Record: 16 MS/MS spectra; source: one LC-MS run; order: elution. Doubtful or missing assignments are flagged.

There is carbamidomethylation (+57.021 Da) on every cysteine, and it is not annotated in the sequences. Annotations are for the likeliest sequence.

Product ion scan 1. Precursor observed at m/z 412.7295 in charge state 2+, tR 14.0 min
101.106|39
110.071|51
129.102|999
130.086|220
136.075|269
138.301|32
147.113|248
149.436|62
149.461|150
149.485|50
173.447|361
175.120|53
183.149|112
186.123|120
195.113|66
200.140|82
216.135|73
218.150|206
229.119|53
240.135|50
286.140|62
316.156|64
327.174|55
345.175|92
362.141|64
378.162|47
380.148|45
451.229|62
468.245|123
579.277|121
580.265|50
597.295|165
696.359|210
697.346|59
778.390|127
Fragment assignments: 147.11 y_1 +K; 218.15 y_2 +A; 468.25 y_4 +SY; 597.30 y_5 +E; 696.36 y_6 +V; 129.10 y_1-H2O; 130.09 y_1-NH3; 200.14 y_2-H2O; 579.28 y_5-H2O; 580.27 y_5-NH3; 101.11 a_1; 380.15 int ESY; 136.08 Imm-Y
Candidate sequences:
1) KVESYAK (0.99)

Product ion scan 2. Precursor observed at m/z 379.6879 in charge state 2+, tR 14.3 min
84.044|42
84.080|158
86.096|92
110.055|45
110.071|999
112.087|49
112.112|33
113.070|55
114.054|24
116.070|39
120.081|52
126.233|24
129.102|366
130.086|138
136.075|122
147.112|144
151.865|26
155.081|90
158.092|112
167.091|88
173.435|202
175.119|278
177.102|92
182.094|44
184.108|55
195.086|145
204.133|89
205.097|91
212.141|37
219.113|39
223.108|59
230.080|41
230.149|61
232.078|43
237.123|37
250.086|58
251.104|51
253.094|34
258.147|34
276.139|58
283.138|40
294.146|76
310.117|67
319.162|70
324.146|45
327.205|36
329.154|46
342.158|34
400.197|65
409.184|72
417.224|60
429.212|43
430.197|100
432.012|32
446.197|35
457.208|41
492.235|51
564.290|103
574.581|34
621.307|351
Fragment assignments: 175.12 y_1 +R; 417.22 y_4 +AGN; 564.29 y_5 +F; 621.31 y_6 +G; 195.09 b_2 +HG; 342.16 b_3 +F; 158.09 y_1-NH3; 329.15 y_3-NH3; 400.20 y_4-NH3; 324.15 b_3-H2O; 167.09 a_2; 177.10 int GF-CO; 205.10 int GF; 219.11 int FA; 110.07 Imm-H; 112.09 Imm-R-NH3; 120.08 Imm-F
Candidate sequences:
1) HGFAGNR (0.90)

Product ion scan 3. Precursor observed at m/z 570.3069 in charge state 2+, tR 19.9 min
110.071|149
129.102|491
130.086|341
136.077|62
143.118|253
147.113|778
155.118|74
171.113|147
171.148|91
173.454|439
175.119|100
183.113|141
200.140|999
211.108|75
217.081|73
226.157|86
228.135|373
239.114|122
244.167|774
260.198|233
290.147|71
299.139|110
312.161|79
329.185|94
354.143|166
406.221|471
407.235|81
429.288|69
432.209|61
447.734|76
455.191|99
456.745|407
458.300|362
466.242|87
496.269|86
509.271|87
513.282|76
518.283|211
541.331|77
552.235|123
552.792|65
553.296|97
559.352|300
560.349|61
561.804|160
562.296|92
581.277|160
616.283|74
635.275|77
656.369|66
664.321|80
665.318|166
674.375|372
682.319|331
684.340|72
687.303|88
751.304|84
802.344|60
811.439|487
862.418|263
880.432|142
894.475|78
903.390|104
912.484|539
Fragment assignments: 147.11 y_1 +K; 260.20 y_2 +I; 458.30 y_4 +PT; 559.35 y_5 +T; 674.38 y_6 +D; 811.44 y_7 +H; 406.22 y_7++; 912.48 y_8 +T; 456.75 y_8++; 513.28 y_9++ +L; 228.14 b_2 +NL; 329.19 b_3 +T; 466.24 b_4 +H; 581.28 b_5 +D; 682.32 b_6 +T; 880.43 b_8 +PT; 129.10 y_1-H2O; 130.09 y_1-NH3; 541.33 y_5-H2O; 656.37 y_6-H2O; 894.48 y_8-H2O; 447.73 y_8-H2O++; 211.11 b_2-NH3; 312.16 b_3-NH3; 862.42 b_8-H2O; 200.14 a_2; 561.80 precursor-NH3++; 217.08 int DT; 239.11 int TH; 354.14 int THD; 455.19 int THDT; 110.07 Imm-H
Candidate sequences:
1) NLTHDTPTIK (0.99)

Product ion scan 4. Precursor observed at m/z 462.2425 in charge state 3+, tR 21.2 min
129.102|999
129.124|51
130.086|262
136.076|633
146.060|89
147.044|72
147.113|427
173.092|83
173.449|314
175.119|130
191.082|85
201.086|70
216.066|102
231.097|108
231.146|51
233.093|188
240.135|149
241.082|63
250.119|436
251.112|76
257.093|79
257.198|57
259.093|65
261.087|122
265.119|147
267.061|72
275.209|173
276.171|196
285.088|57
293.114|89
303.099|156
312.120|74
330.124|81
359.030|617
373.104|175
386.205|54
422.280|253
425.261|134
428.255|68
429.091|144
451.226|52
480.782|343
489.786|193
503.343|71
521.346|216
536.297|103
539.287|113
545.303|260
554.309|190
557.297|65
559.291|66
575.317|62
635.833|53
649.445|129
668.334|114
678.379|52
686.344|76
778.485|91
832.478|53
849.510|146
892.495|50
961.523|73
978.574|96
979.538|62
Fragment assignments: 147.11 y_1 +K; 275.21 y_2 +K; 422.28 y_3 +F; 521.35 y_4 +V; 649.45 y_5 +K; 778.49 y_6 +E; 849.51 y_7 +A; 425.26 y_7++; 978.57 y_8 +E; 489.79 y_8++; 554.31 y_9++ +E; 635.83 y_10++ +Y; 129.10 y_1-H2O; 130.09 y_1-NH3; 257.20 y_2-H2O; 832.48 y_7-NH3; 961.52 y_8-NH3; 480.78 y_8-H2O++; 545.30 y_9-H2O++; 261.09 b_2-NH3; 250.12 a_2; 173.09 int EA-CO; 201.09 int EA; 231.10 int EE-CO; 241.08 int EE-H2O; 259.09 int EE; 265.12 int YE-CO; 276.17 int FK; 293.11 int YE; 428.26 int AEKV; 136.08 Imm-Y
Candidate sequences:
1) NYEEAEKVFKK (0.99)

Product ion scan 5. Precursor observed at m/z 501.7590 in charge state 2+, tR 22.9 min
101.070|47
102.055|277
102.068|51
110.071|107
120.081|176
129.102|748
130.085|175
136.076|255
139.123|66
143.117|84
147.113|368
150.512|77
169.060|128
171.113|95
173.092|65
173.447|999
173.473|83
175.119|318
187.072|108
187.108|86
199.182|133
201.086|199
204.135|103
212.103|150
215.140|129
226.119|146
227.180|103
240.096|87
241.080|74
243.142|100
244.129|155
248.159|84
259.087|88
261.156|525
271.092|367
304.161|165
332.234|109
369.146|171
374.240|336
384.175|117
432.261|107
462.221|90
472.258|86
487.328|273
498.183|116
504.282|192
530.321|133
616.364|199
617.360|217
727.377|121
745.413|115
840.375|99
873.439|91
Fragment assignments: 147.11 y_1 +K; 261.16 y_2 +N; 374.24 y_3 +L; 487.33 y_4 +I; 616.36 y_5 +E; 745.41 y_6 +E; 187.07 b_2 +EG; 129.10 y_1-H2O; 130.09 y_1-NH3; 244.13 y_2-NH3; 169.06 b_2-H2O; 240.10 b_3-H2O; 369.15 b_4-H2O; 498.18 b_5-H2O; 102.06 a_1
Candidate sequences:
1) EGAEEILNK (0.99)

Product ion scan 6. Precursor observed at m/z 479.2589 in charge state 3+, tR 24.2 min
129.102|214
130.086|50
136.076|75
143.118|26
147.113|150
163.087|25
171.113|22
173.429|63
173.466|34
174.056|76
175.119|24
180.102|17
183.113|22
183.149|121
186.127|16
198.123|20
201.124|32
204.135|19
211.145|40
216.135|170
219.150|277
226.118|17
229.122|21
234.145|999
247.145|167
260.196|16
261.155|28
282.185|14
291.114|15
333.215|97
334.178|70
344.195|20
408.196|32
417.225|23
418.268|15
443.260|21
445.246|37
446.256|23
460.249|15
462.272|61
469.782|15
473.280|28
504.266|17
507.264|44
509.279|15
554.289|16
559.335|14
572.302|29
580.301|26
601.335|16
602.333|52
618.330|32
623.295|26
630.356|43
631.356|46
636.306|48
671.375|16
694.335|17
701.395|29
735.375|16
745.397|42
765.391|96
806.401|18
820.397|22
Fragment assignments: 147.11 y_1 +K; 261.16 y_2 +N; 408.20 y_3 +M[Oxidation]; 507.26 y_4 +V; 636.31 y_5 +E; 735.38 y_6 +V; 806.40 y_7 +A; 186.13 b_2 +GK; 559.34 b_5 +YPL; 630.36 b_6 +A; 701.40 b_7 +A; 129.10 y_1-H2O; 130.09 y_1-NH3; 344.20 y_3-CH4SO; 443.26 y_4-CH4SO; 671.38 y_6-CH4SO; 136.08 Imm-Y
Candidate sequences:
1) GKYPLAAVEVM[Oxidation]NK (0.90)

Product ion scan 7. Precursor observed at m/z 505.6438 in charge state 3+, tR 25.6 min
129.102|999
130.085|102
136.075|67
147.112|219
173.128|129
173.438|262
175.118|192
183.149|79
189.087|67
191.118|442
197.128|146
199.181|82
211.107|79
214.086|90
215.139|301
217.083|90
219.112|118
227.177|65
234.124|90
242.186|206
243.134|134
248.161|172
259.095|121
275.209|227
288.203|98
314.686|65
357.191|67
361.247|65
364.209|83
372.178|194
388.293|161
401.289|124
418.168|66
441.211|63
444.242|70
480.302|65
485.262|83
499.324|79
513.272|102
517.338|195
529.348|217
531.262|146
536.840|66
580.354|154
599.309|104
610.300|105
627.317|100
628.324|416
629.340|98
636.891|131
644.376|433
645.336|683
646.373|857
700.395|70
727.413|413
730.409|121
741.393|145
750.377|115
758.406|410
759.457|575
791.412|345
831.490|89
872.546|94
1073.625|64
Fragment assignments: 147.11 y_1 +K; 248.16 y_2 +T; 361.25 y_3 +I; 831.49 y_7; 480.30 y_8++ +K; 536.84 y_9++ +L; 580.35 y_10++ +S; 636.89 y_11++ +L; 243.13 b_2 +EL; 129.10 y_1-H2O; 130.09 y_1-NH3; 215.14 a_2
Candidate sequences:
1) ELLSLKNDKLITK (0.90)

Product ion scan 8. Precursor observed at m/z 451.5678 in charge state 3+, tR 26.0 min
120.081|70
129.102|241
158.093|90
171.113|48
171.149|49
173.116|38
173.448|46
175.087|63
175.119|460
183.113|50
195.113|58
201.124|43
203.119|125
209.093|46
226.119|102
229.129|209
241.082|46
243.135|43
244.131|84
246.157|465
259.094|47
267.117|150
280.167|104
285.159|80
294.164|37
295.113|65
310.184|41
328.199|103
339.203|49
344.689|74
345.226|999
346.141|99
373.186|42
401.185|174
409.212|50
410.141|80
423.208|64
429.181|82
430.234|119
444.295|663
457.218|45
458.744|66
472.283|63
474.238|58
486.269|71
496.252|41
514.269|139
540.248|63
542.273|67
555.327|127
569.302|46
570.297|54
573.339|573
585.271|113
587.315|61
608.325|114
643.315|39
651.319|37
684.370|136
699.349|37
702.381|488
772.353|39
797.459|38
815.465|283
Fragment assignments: 175.12 y_1 +R; 246.16 y_2 +A; 345.23 y_3 +V; 173.12 y_3++; 444.30 y_4 +V; 573.34 y_5 +E; 702.38 y_6 +E; 815.47 y_7 +L; 472.28 y_8++ +K; 295.11 b_2 +M[Oxidation]F; 410.14 b_3 +D; 651.32 b_5 +KL; 158.09 y_1-NH3; 229.13 y_2-NH3; 328.20 y_3-NH3; 555.33 y_5-H2O; 684.37 y_6-H2O; 797.46 y_7-H2O; 346.14 b_3-CH4SO; 474.24 b_4-CH4SO; 267.12 a_2; 430.23 precursor-CH4SO+++; 171.11 int VA; 241.08 int EE-H2O; 243.14 int LE; 244.13 int DK; 259.09 int EE; 120.08 Imm-F
Candidate sequences:
1) M[Oxidation]FDKLEEVVAR (0.99)

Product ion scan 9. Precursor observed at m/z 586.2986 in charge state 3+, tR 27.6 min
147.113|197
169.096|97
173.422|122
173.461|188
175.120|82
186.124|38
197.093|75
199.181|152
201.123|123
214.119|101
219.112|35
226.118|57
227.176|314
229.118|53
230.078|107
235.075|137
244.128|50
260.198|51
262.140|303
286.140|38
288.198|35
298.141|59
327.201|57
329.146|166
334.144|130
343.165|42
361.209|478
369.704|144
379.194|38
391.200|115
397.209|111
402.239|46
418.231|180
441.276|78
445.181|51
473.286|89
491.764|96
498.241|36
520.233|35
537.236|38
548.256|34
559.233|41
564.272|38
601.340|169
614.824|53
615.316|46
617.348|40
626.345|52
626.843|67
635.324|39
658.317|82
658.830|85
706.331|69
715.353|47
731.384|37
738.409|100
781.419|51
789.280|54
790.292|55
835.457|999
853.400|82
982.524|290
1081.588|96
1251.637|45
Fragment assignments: 175.12 y_1 +R; 288.20 y_2 +L; 402.24 y_3 +N; 473.29 y_4 +A; 601.34 y_5 +Q; 738.41 y_6 +H; 369.70 y_6++; 835.46 y_7 +P; 418.23 y_7++; 982.52 y_8 +F; 491.76 y_8++; 1081.59 y_9 +V; 614.82 y_10++ +M[Oxidation]; 214.12 b_2 +VN; 329.15 b_3 +D; 197.09 b_2-NH3; 186.12 a_2; 334.14 int SM[Oxidation]V; 548.26 int PHQAN
Candidate sequences:
1) VNDLSM[Oxidation]VFPHQANLR (0.99)

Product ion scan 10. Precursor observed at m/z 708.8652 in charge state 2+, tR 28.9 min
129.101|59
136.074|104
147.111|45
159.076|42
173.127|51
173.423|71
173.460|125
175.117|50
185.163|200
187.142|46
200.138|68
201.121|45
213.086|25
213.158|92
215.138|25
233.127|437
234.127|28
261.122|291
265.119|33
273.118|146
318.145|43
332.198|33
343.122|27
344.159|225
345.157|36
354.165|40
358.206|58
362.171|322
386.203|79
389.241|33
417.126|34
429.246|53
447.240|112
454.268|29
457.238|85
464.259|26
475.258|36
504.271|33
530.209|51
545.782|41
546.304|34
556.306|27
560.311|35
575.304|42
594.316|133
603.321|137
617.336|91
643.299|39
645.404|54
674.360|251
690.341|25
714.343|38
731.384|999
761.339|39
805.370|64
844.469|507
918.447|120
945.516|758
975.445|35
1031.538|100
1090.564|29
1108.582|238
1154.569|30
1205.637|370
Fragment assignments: 147.11 y_1 +K; 389.24 y_3 +IE; 504.27 y_4 +D; 575.30 y_5 +A; 690.34 y_6 +D; 805.37 y_7 +D; 918.45 y_8 +L; 1031.54 y_9 +I; 159.08 b_2 +SA; 273.12 b_3 +N; 386.20 b_4 +I
Candidate sequences:
1) SANIILDDADIEK (0.90)
Looks chimeric with: VLPYTIGGGIGQSR, charge 2, m/z 709.39; its peaks: 617.34 y_6; 674.36 y_7; 731.38 y_8; 844.47 y_9; 945.52 y_10; 1108.58 y_11; 1205.64 y_12

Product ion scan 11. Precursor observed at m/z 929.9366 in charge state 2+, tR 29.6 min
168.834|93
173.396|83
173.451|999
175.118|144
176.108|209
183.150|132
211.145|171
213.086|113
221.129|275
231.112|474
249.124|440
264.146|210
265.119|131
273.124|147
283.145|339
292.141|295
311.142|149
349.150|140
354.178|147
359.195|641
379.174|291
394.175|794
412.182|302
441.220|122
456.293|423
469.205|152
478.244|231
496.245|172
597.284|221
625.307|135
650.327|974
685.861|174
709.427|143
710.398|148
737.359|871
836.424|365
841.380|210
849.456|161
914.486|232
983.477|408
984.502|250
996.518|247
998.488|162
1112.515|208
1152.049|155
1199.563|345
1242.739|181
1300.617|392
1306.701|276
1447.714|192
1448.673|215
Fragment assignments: 359.20 y_3 +PDK; 496.25 y_4 +H; 650.33 y_6 +PG; 737.36 y_7 +S; 836.42 y_8 +V; 983.48 y_9 +F; 1112.52 y_10 +E; 1199.56 y_11 +S; 1300.62 y_12 +T; 1447.71 y_13 +F; 249.12 b_2 +FT; 412.18 b_3 +Y; 478.24 y_4-H2O; 231.11 b_2-H2O; 394.18 b_3-H2O; 221.13 a_2; 213.09 int PD; 265.12 int TY; 292.14 int PGH; 379.17 int SPGH
Candidate sequences:
1) FTYFTSEFVSPGHPDK (0.99)

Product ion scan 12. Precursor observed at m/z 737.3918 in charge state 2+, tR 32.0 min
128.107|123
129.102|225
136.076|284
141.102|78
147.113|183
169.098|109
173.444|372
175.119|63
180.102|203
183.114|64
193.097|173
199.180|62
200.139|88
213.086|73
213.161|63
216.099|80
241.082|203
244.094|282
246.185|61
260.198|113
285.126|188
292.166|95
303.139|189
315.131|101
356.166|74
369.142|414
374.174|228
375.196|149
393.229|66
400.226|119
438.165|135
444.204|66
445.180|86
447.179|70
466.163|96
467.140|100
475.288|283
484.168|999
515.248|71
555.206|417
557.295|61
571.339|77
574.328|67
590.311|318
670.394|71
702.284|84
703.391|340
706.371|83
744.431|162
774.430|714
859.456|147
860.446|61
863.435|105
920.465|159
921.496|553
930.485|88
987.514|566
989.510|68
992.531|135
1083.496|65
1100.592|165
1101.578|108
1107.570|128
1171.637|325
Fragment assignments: 175.12 y_1 +R; 574.33 y_5; 744.43 y_7 +AV; 859.46 y_8 +D; 930.49 y_9 +A; 987.51 y_10 +G; 1100.59 y_11 +L; 374.17 b_3 +IME; 557.30 y_5-NH3; 356.17 b_3-H2O
Candidate sequences:
1) IMELGADAVQLGTR (0.90)

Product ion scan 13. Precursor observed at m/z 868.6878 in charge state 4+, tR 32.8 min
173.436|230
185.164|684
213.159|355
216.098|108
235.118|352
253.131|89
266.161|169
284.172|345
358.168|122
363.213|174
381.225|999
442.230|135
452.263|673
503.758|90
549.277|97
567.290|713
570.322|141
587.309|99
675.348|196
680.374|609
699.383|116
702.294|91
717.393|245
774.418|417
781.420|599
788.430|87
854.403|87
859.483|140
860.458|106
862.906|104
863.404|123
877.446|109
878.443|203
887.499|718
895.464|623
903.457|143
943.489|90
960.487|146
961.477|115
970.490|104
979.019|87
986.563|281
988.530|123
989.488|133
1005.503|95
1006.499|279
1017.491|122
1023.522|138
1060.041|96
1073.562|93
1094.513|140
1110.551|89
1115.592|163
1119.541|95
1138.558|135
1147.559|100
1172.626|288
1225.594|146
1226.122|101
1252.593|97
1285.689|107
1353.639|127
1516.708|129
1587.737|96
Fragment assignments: 284.17 y_2 +HK; 381.23 y_3 +P; 452.26 y_4 +A; 567.29 y_5 +D; 680.37 y_6 +L; 781.42 y_7 +T; 895.46 y_8 +N; 1023.52 y_9 +Q; 1138.56 y_10 +D; 1252.59 y_11 +N; 1353.64 y_12 +T; 1516.71 y_13 +Y; 1587.74 y_14 +A; 862.91 y_15++ +H; 213.16 b_2 +VL; 442.23 b_4 +ND; 570.32 b_5 +K; 717.39 b_6 +F; 774.42 b_7 +G; 887.50 b_8 +I; 986.56 b_9 +V; 1115.59 b_10 +E; 1172.63 b_11 +G; 1060.04 b_19++; 266.16 y_2-H2O; 363.21 y_3-H2O; 549.28 y_5-H2O; 877.45 y_8-H2O; 878.44 y_8-NH3; 1005.50 y_9-H2O; 1006.50 y_9-NH3; 503.76 y_9-NH3++; 854.40 y_15-NH3++; 699.38 b_6-H2O; 185.16 a_2; 216.10 int TN; 235.12 int PH; 863.40 y_15++ isotope
Candidate sequences:
1) VLNDKFGIVEGLM[Oxidation]TTIHAYTNDQNTLDAPHK (0.99)

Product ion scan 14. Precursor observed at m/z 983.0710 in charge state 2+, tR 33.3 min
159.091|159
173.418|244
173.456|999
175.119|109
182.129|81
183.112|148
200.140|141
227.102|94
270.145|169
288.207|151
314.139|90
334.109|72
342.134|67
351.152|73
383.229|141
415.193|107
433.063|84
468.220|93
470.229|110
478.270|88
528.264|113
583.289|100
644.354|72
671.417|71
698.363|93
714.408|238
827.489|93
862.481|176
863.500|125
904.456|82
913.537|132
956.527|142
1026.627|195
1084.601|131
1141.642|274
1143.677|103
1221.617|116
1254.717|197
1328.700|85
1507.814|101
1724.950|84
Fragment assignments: 175.12 y_1 +R; 671.42 y_6; 913.54 y_8 +EI; 1026.63 y_9 +I; 1141.64 y_10 +D; 1254.72 y_11 +L; 862.48 y_15++
Candidate sequences:
1) KLPEDKLDIEIINVLGR (0.75)
2) KLPEDKLDIELINVLGR (0.15)

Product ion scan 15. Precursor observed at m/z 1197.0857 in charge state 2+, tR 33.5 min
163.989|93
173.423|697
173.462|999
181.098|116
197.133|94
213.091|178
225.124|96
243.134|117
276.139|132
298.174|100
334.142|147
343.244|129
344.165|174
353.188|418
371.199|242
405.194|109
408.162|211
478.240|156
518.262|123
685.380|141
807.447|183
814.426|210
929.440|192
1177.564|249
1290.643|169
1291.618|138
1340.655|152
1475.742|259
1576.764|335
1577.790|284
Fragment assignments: 685.38 y_6; 814.43 y_7 +E; 929.44 y_8 +D; 1177.56 y_10 +TF; 1290.64 y_11 +L; 1475.74 y_13 +GQ; 1576.76 y_14 +T; 243.13 b_2 +EI; 371.20 b_3 +Q; 518.26 b_4 +F; 225.12 b_2-H2O; 353.19 b_3-H2O; 334.14 int FEG
Candidate sequences:
1) EIQFEGITGQLTFDENNNPVK (0.90)

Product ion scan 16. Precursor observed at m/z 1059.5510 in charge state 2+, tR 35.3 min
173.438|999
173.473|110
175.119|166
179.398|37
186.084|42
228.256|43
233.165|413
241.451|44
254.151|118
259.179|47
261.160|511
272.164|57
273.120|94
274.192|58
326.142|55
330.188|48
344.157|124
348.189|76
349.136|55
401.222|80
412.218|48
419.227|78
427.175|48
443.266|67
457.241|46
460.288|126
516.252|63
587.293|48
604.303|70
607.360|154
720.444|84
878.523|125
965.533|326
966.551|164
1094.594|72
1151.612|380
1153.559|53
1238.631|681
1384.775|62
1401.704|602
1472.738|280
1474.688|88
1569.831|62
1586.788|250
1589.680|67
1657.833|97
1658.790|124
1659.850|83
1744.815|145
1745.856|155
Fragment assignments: 175.12 y_1 +R; 274.19 y_2 +V; 460.29 y_4 +SV; 607.36 y_5 +F; 720.44 y_6 +I; 878.52 y_8 +GT; 965.53 y_9 +S; 1094.59 y_10 +E; 1151.61 y_11 +G; 1238.63 y_12 +S; 1401.70 y_13 +Y; 1472.74 y_14 +A; 1586.79 y_15 +N; 1657.83 y_16 +A; 261.16 b_2 +LF; 1153.56 b_11; 1658.79 b_16; 1745.86 b_17 +S; 443.27 b_4-H2O; 233.17 a_2; 254.15 int ISA-H2O; 272.16 int ISA; 273.12 int SAN; 344.16 int SANA
Candidate sequences:
1) LFISANAYSGESGTIFSVVR (0.99)

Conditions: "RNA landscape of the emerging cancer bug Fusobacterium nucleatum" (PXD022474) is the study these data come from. The sample was obtained from Fusobacterium nucleatum subsp. nucleatum ATCC 23726. The digest was prepared with trypsin. Peptides were fragmented with HCD and the spectra were recorded on Orbitrap Fusion.